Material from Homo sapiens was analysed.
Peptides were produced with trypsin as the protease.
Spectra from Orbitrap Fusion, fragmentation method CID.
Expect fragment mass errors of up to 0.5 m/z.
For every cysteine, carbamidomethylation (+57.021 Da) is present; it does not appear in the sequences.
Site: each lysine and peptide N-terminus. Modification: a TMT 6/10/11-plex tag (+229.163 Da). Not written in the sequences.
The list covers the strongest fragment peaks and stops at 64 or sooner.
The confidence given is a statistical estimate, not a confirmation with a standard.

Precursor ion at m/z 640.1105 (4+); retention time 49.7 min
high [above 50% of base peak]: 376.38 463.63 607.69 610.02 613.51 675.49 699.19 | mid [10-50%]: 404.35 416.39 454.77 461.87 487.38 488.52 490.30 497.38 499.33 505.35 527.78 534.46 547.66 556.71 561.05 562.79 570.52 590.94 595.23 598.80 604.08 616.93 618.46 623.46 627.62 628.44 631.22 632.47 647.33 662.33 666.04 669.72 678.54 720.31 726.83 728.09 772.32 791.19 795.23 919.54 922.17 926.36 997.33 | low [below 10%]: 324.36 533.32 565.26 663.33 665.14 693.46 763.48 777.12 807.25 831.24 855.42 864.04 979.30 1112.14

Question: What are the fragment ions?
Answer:
y1 376.38
y2 463.63
y3 534.46
b12 3+ 613.51
b14 3+ 675.49
b8 2+ 678.54
b15 3+ 699.19
y5 720.31
b10 2+ 791.19
y14 2+ 864.04
b12 2+ 919.54

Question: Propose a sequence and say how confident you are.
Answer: KEDLRPSAPQQEGEASK, almost certain, 99%

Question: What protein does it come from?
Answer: Gamma-synuclein (SNCG, O76070), residues 97 to 113.